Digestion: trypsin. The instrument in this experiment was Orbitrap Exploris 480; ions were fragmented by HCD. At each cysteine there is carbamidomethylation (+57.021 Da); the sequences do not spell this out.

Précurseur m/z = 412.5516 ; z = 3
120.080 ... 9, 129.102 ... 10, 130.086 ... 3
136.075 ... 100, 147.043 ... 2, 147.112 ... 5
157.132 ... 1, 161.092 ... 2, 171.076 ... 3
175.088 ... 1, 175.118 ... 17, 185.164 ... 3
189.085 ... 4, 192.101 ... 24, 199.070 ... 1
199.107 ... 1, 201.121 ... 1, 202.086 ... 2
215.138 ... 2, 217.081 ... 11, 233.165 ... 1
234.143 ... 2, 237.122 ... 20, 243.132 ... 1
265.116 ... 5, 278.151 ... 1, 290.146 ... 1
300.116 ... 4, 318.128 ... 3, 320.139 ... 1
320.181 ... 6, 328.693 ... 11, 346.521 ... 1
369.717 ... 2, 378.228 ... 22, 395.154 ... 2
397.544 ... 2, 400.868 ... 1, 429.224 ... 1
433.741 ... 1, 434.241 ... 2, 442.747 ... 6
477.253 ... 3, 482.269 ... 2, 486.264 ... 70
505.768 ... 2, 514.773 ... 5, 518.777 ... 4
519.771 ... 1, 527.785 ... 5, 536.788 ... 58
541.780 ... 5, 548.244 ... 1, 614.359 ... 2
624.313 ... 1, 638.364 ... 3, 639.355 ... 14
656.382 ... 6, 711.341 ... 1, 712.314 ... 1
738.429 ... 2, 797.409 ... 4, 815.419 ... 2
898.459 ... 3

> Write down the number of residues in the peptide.
10 amino acid residues.

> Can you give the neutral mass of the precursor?
Neutral mass = 3 × (m/z − 1.00728) = 1234.633 Da.

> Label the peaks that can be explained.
{"y1": 175.118, "y2": 290.146, "y5": 656.382, "y5²⁺": 328.693, "y6²⁺": 378.228, "y7²⁺": 442.747, "y8²⁺": 486.264, "y9²⁺": 536.788, "b2": 265.116, "y5-H2O": 638.364, "y5-NH3": 639.355, "y5-NH3²⁺": 320.181, "y6-NH3": 738.429, "y6-NH3²⁺": 369.717, "y7-H2O²⁺": 433.741, "y9-H2O²⁺": 527.785, "a2": 237.122, "internal-TS-CO": 161.092, "internal-TS-H2O": 171.076, "internal-TS": 189.085, "internal-SE-H2O": 199.070, "internal-SE": 217.081, "internal-TSE-H2O": 300.116, "internal-TSE": 318.128, "internal-PLRD": 482.269, "Imm-Y": 136.075}

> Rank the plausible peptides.
YTSEVPLRDR
Assignment confidence: confident, 99%

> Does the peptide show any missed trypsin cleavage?
The count is 1, after R8.